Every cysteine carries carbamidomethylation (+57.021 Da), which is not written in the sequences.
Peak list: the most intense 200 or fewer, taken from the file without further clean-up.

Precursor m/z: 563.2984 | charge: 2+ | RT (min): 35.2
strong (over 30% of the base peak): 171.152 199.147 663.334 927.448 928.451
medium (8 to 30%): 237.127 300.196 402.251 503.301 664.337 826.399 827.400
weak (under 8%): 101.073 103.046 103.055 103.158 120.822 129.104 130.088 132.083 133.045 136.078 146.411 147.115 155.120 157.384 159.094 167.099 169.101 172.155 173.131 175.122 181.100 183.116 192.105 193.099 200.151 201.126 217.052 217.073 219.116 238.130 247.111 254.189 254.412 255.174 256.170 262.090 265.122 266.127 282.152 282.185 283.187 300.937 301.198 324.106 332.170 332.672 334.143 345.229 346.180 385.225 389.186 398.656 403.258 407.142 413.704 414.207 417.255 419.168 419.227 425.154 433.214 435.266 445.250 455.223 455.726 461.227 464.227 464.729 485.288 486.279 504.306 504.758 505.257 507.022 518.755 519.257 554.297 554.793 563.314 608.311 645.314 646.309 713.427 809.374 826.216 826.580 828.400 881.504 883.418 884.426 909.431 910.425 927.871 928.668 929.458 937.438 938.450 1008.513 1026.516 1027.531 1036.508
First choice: VVTYCTGGIR (secure)
Matched intensity: 90%; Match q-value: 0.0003; Measured neutral mass: 1124.582 Da; Order taken from the database: G8-I9
Peak assignments:
927.448	y8+
171.152	a2+
663.334	y6+
199.147	b2+
928.451	y8+ M+1
826.399	y7+
237.127	internal-TY-CO
503.301	y5+
300.196	b3+
402.251	y4+
664.337	y6+ M+1
827.400	y7+ M+1
265.122	internal-TY
282.185	b3-H2O+
554.297	precursor-H2O++
1026.516	y9+
136.078	imm Y
504.758	y9-H2O++
175.122	y1+
172.155	a2+ M+1
201.126	internal-VT
133.045	imm C(cam)
413.704	y7++
464.227	y8++
332.170	y6++
504.306	y5+ M+1
909.431	y8-H2O+
200.151	b2+ M+1
929.458	y8+ M+2
505.257	y9-H2O++ M+1
455.223	y8-H2O++
425.154	internal-TYC
173.131	internal-VT-CO
554.793	precursor-H2O++ M+1
445.250	b4-H2O+
238.130	internal-TY-CO M+1
646.309	y6-NH3+
324.106	internal-YC
345.229	y3+
301.198	b3+ M+1
1008.513	y9-H2O+
247.111	internal-TY-H2O
385.225	y4-NH3+
414.207	y7++ M+1
455.726	y8-H2O++ M+1
828.400	y7+ M+2
266.127	internal-TY M+1
403.258	y4+ M+1
486.279	y5-NH3+
283.187	b3-H2O+ M+1
485.288	y5-H2O+
809.374	y7-NH3+
262.090	internal-CT
407.142	internal-TYC-H2O
332.672	y6++ M+1
464.729	y8++ M+1
183.116	internal-VT-H2O

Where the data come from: Sample details: material: bacterial cells; medium: meat simulation medium; time: exponential growth phase. The proteins had been digested by trypsin. Run on Q Exactive HF-X, fragmented with HCD.